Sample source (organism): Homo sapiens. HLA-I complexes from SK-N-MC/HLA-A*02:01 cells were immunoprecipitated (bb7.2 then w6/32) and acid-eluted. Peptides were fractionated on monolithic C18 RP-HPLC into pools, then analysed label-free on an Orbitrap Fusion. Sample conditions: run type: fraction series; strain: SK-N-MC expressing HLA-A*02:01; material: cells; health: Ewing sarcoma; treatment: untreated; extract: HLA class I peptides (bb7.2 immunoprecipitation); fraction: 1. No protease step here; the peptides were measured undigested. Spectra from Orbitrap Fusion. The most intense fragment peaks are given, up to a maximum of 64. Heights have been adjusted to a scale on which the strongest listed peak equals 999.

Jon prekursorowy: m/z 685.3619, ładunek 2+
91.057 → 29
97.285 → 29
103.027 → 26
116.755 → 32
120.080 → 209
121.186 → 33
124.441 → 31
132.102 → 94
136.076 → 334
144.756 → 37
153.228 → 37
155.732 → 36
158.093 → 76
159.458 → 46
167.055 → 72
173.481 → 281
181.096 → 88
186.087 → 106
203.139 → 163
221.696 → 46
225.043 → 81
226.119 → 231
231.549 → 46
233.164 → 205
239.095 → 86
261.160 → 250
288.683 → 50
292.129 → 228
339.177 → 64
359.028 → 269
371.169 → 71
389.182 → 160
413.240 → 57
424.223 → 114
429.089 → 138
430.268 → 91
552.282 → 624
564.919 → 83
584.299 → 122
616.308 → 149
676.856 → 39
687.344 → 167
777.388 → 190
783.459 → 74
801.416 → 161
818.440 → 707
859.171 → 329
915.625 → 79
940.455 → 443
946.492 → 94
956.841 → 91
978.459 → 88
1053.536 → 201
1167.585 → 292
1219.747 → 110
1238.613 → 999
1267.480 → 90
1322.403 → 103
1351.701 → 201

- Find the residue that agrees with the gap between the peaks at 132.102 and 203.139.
  The observed gap, 71.037, agrees with the residue mass of alanine (A), 71.037.

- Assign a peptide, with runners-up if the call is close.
  FLYQPQYLNAI
Est. probability: 99%
Could also be: -

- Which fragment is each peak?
  1238.61 → b10
818.44 → y7
552.28 → b4
940.46 → b7
136.08 → immonium Y
1167.59 → b9
261.16 → b2
226.12 → internal QP
292.13 → internal YQ
120.08 → immonium F
233.16 → a2
1053.54 → b8
777.39 → b6
687.34 → internal PQYLNA
203.14 → y2
801.42 → y7-NH3
389.18 → internal YQP
616.31 → internal PQYLN
424.22 → b3
186.09 → internal NA
132.10 → y1
946.49 → y8
430.27 → y4
158.09 → internal NA-CO
413.24 → y4-NH3
676.86 → precursor-NH3 2+

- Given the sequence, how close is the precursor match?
  Theoretical m/z 685.3612; mass error +1.1 ppm.

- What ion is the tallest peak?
  m/z: 1238.613 | Ion: b10 | Description: the first 10 residues (FLYQPQYLNA), charge 1+

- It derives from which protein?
  Eukaryotic translation initiation factor 3 subunit E (EIF3E, P60228), residues 236 to 246.

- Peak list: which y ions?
  y1, y2, y4, y7 and y8.